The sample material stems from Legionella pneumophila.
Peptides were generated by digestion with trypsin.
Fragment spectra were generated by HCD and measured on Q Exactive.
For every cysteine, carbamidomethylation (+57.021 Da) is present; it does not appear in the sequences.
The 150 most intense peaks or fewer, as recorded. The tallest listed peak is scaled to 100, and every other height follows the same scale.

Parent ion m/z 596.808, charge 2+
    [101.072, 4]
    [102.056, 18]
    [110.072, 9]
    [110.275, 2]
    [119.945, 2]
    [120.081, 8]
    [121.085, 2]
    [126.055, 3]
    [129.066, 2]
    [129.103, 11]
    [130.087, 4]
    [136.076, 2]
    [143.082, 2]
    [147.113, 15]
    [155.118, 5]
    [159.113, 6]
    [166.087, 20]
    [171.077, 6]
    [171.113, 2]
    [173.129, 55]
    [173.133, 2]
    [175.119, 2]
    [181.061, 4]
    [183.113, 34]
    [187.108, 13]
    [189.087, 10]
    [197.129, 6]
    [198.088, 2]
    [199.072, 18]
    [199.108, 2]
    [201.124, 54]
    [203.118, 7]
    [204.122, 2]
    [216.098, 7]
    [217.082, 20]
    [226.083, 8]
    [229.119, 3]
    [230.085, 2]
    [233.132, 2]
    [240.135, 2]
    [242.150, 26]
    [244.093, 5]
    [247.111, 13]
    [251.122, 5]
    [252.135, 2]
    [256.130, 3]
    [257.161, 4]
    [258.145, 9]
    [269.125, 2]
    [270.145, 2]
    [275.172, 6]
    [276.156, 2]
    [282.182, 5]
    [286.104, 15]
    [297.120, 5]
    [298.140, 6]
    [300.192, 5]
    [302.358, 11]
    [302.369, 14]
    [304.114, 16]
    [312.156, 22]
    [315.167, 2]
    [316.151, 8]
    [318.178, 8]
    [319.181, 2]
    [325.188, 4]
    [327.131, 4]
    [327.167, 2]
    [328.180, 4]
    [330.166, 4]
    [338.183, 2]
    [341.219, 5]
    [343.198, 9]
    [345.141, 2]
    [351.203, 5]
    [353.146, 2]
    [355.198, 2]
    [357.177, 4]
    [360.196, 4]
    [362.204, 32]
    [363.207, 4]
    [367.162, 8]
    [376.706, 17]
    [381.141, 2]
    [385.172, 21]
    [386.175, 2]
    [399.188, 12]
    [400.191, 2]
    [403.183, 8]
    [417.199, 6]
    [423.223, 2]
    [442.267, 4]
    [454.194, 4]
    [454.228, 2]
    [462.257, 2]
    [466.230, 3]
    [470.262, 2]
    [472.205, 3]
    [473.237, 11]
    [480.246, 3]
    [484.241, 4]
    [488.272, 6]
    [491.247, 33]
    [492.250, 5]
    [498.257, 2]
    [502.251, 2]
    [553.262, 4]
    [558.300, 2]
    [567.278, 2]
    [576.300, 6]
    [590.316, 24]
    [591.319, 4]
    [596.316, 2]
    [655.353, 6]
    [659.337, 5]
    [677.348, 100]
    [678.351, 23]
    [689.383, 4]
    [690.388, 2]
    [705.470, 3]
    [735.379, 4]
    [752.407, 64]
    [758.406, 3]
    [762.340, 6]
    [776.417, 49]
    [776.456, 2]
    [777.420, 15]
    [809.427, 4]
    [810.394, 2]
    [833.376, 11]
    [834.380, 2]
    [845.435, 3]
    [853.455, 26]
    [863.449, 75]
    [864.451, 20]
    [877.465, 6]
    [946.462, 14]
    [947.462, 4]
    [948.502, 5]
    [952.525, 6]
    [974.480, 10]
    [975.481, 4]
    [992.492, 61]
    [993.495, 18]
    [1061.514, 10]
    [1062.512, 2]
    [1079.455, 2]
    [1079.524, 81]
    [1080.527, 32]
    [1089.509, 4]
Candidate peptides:
1. ISQ[+0.9840]SVSVESQK, secure
Modified residues: deamidation on Q3 | Molecular formula: C49H85N13O21 | Explained intensity: 66% | Cleavages seen: 10 of 10 | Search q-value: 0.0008 | Order not fixed by the main ion series: none
Marked peaks: Imm-Q (101.072), Imm-E (102.056), y(1)-H2O (129.103), y(1)-NH3 (130.087), y(1) (147.113), int(SV-CO) (159.113), a(2) (173.129), b(2)-H2O (183.113), int(SV) (187.108), int(SQ[+0.9840]-CO) (189.087), int(SQ-H2O) (198.088), int(SQ[+0.9840]-H2O) (199.072), b(2) (201.124), int(SQ) (216.098), int(SQ[+0.9840]) (217.082), int(VE) (229.119), y(2)-H2O (257.161), y(2)-NH3 (258.145), y(2) (275.172), int(SQ[+0.9840]S-H2O) (286.104), int(Q[+0.9840]SV-H2O) (298.140), int(SQ[+0.9840]S) (304.114), b(3)-H2O (312.156), int(Q[+0.9840]SV) (316.151), int(ESQ-H2O) (327.131), b(3) (330.166), int(ESQ) (345.141), y(3) (362.204), y(3) M+1 (363.207), b(4)-H2O (399.188), b(4)-H2O M+1 (400.191), int(SQ[+0.9840]SV) (403.183), b(4) (417.199), y(8)-H2O++ (423.223), y(4)-H2O (473.237), y(4) (491.247), y(4) M+1 (492.250), b(5)-H2O (498.257), y(5) (590.316), y(5) M+1 (591.319), y(6)-H2O (659.337), y(6) (677.348), y(6) M+1 (678.351), y(7)-H2O (758.406), y(7) (776.417), y(7) M+1 (777.420), y(8)-H2O (845.435), y(8) (863.449), y(8) M+1 (864.451), y(9)-H2O (974.480), y(9)-H2O M+1 (975.481), y(9) (992.492), y(9) M+1 (993.495), y(10)-H2O (1061.514), y(10)-H2O M+1 (1062.512), y(10) (1079.524), y(10) M+1 (1080.527)